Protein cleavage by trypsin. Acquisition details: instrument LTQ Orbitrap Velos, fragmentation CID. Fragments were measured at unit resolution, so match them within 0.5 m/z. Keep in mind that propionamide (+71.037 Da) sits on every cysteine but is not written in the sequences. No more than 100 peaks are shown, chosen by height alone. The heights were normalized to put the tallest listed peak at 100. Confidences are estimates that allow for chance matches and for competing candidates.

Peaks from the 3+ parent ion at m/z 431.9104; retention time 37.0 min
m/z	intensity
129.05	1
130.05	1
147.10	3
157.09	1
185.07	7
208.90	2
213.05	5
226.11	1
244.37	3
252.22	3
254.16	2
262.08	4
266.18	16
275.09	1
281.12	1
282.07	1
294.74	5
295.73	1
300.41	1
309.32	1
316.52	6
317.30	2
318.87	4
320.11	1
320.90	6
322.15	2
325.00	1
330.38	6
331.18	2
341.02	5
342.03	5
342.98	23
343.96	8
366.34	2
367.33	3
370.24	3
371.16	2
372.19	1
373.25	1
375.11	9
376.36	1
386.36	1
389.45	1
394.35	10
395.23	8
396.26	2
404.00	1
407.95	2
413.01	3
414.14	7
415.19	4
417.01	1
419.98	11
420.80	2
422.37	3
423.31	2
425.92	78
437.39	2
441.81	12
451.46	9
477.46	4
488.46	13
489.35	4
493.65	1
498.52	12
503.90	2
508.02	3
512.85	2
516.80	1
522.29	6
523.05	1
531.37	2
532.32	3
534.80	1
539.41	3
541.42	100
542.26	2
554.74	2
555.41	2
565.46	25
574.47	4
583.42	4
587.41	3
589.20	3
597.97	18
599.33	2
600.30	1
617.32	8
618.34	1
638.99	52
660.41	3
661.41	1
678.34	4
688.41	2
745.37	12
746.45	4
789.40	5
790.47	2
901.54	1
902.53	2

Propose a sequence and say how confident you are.
1. QGIIHGAELLDK, probability 0.99

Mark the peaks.
147.10 (y1) | 262.08 (y2) | 375.11 (y3) | 394.35 (b4-H2O) | 425.92 (parent-H2O^3) | 441.81 (y8^2) | 451.46 (b9-H2O^2) | 488.46 (y4) | 489.35 (y4 iso1) | 498.52 (y9^2) | 531.37 (b5-H2O) | 532.32 (b5-NH3) | 565.46 (b11-H2O^2) | 583.42 (y11^2) | 599.33 (y5-H2O) | 617.32 (y5) | 618.34 (y5 iso1) | 745.37 (y7) | 746.45 (y7 iso1)

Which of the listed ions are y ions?
y1, y2, y3, y4, y5, y7, y8, y9 and y11.